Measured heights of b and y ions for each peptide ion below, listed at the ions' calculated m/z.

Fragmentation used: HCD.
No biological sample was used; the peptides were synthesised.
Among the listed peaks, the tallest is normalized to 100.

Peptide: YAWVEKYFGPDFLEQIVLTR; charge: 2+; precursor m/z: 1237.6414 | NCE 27
175.1190, 9 y1+; 389.2507, 21 y3+; 421.1870, 42 b3+; 488.3191, 13 y4+; 520.2554, 27 b4+; 621.3031, 11 b10++; 649.2980, 31 b5+; 777.3930, 26 b6+; 913.4960, 31 y15++; 940.4564, 70 b7+;
978.0173, 23 y16++; 1027.5515, 10 y17++; 1087.5248, 51 b8+; 1118.6569, 26 y9+; 1120.5912, 25 y18++; 1144.5463, 26 b9+; 1330.7366, 48 y11+; 1356.6259, 11 b11+; 1387.7579, 100 y12+; 1534.8264, 83 y13+;
1697.8898, 41 y14+

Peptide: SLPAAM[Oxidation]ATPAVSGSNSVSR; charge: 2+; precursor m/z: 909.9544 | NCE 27
175.1190, 1 y1+; 201.1234, 1 b2+; 262.1510, 1 y2+; 298.1761, 1 b3+; 361.2194, 1 y3+; 369.2133, 1 b4+; 440.2504, 2 b5+; 448.2514, 1 y4+; 530.7727, 1 y11++; 562.2944, 1 y5+;
587.2858, 2 b6+; 649.3264, 1 y6+; 658.3229, 3 b7+; 690.3328, 1 y14++; 706.3478, 2 y7+; 725.8514, 2 y15++; 759.3705, 6 b8+; 761.3699, 1 y16++; 793.3799, 8 y8+; 809.8963, 100 y17++;
866.4384, 1 y18++; 892.4483, 3 y9+; 927.4604, 1 b10+; 963.4854, 1 y10+; 1026.5288, 2 b11+; 1060.5382, 42 y11+; 1113.5609, 1 b12+; 1161.5858, 12 y12+; 1232.6229, 7 y13+; 1379.6583, 6 y14+;
1450.6954, 2 y15+; 1521.7325, 1 y16+; 1618.7854, 1 y17+

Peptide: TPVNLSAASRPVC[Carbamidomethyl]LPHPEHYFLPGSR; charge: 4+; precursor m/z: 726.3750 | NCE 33
175.1190, 35 y1+; 199.1077, 55 b2+; 298.1761, 20 b3+; 326.1715, 4 y8+++; 412.2191, 22 b4+; 416.2252, 50 y4+; 488.7536, 38 y8++; 525.3031, 7 b5+; 529.3093, 19 y5+; 553.2749, 5 y9++;
601.8013, 67 y10++; 612.3351, 4 b6+; 676.3777, 52 y6+; 718.8571, 12 y12++; 740.7092, 9 y19+++; 764.3882, 21 y20+++; 793.3989, 52 y21+++; 831.0936, 33 y22+++; 839.4410, 59 y7+; 841.4414, 8 b9+;
850.9487, 5 b16++; 869.1079, 100 y23+++; 899.4750, 5 b17++; 902.1307, 43 y24+++; 934.4816, 10 y25+++; 953.4750, 19 y16++; 976.4999, 41 y8+; 997.5425, 4 b10+; 1105.5425, 14 y9+; 1110.5602, 6 y19++;
1189.5947, 11 y21++; 1202.5953, 75 y10+; 1339.6542, 11 y11+; 1436.7069, 4 y12+; 1466.7784, 5 b14+

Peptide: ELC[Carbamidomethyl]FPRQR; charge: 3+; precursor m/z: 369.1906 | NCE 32
175.1190, 20 y1+; 230.1430, 2 y3++; 243.1339, 1 b2+; 278.6693, 69 y4++; 303.1775, 8 y2+; 352.2036, 72 y5++; 432.2189, 100 y6++; 459.2786, 1 y3+; 488.7609, 10 y7++; 556.3314, 7 y4+;
703.3998, 1 y5+

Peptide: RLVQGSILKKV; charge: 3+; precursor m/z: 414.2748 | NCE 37
118.0863, 6 y1+; 185.1341, 1 b3++; 244.1838, 2 y4++; 246.1812, 64 y2+; 249.1634, 6 b4++; 270.1924, 63 b2+; 277.6741, 2 b5++; 300.7258, 2 y5++; 321.1901, 1 b6++; 344.2418, 1 y6++;
369.2609, 100 b3+; 374.2762, 30 y3+; 487.3603, 18 y4+; 497.3195, 20 b4+; 498.3217, 4 b9++; 554.3409, 39 b5+; 600.4443, 4 y5+; 641.3729, 31 b6+; 687.4763, 1 y6+; 744.4978, 3 y7+;
754.4570, 8 b7+; 867.5411, 5 b8+; 995.6360, 3 b9+

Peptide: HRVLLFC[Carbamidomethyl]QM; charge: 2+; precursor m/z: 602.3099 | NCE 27
150.0583, 13 y1+; 278.1169, 32 y2+; 294.1673, 21 b2+; 383.7398, 12 b6++; 438.1476, 32 y3+; 463.7551, 36 b7++; 506.3198, 33 b4+; 527.7844, 64 b8++; 619.4039, 65 b5+; 766.4722, 100 b6+;
926.5029, 60 b7+; 1054.5615, 18 b8+

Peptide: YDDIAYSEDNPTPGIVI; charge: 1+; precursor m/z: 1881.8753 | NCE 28
498.3286, 100 y5+; 578.2457, 12 b5+; 696.4291, 56 y7+; 741.3090, 21 b6+; 810.4720, 22 y8+; 1186.4535, 33 b10+; 1384.5540, 30 b12+

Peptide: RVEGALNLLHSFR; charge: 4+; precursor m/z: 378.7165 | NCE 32
175.1190, 45 y1+; 256.1768, 31 b2+; 273.6428, 47 y4++; 322.1874, 11 y2+; 330.1848, 22 y5++; 385.2194, 29 b3+; 386.7269, 14 y6++; 409.2194, 54 y3+; 442.2408, 100 b4+; 443.7483, 16 y7++;
500.2903, 12 y8++; 513.2780, 79 b5+; 546.2783, 96 y4+; 626.3621, 3 b6+; 659.3624, 64 y5+; 740.4050, 3 b7+; 772.4464, 17 y6+; 886.4894, 11 y7+

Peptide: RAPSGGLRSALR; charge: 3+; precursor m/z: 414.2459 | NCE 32
175.1190, 100 y1+; 228.1455, 12 b2+; 288.2030, 9 y2+; 359.2401, 14 y3+; 398.2328, 13 b8++; 412.2303, 11 b4+; 415.2538, 3 y8++; 441.7488, 7 b9++; 446.2722, 57 y4+; 458.7698, 8 y9++;
469.2518, 17 b5+; 477.2674, 57 b10++; 507.2962, 88 y10++; 526.2732, 66 b6+; 533.8094, 55 b11++; 542.8147, 92 y11++; 639.3573, 11 b7+

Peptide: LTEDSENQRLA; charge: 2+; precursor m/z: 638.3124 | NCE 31
203.1390, 5 y2+; 215.1390, 33 b2+; 359.2401, 16 y3+; 459.2086, 4 b4+; 487.2987, 16 y4+; 537.2465, 4 b9++; 581.7704, 4 y10++; 601.3416, 31 y5+; 730.3842, 24 y6+; 817.4163, 65 y7+;
932.4432, 83 y8+; 1061.4858, 100 y9+; 1073.4858, 4 b9+; 1162.5334, 35 y10+

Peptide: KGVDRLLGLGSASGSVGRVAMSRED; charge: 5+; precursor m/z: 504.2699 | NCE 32
134.0448, 7 y1+; 186.1237, 2 b2+; 263.0874, 1 y2+; 278.6637, 1 b5++; 285.1921, 2 b3+; 335.2057, 1 b6++; 373.8574, 1 y10+++; 391.7478, 5 b7++; 400.2191, 1 b4+; 420.2585, 20 b8++;
476.8005, 18 b9++; 482.2375, 2 y8++; 505.3113, 31 b10++; 506.2205, 9 y4+; 510.7482, 89 y9++; 548.8273, 39 b11++; 556.3202, 2 b5+; 560.2774, 49 y17+++; 560.2824, 49 y10++; 584.3458, 14 b12++;
603.7984, 50 y11++; 627.8619, 2 b13++; 632.3091, 100 y12++; 637.2610, 9 y5+; 656.3726, 4 b14++; 675.8251, 70 y13++; 708.2981, 10 y6+; 711.3437, 5 y14++; 782.4883, 2 b7+; 807.3665, 6 y7+;
839.5098, 5 b8+; 952.5938, 3 b9+; 1009.6153, 2 b10+

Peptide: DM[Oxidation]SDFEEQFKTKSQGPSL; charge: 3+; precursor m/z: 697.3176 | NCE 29
132.1019, 10 y1+; 219.1339, 6 y2+; 263.0696, 53 b2+; 316.1867, 23 y3+; 350.1017, 8 b3+; 373.2082, 15 y4+; 465.1286, 7 b4+; 501.2667, 5 y5+; 588.2988, 12 y6+; 610.8353, 5 y11++;
675.3566, 14 y12++; 716.3937, 11 y7+; 739.8779, 21 y13++; 813.4121, 37 y14++; 817.4414, 27 y8+; 870.9256, 29 y15++; 914.4416, 100 y16++; 945.5364, 21 y9+; 1092.6047, 11 y10+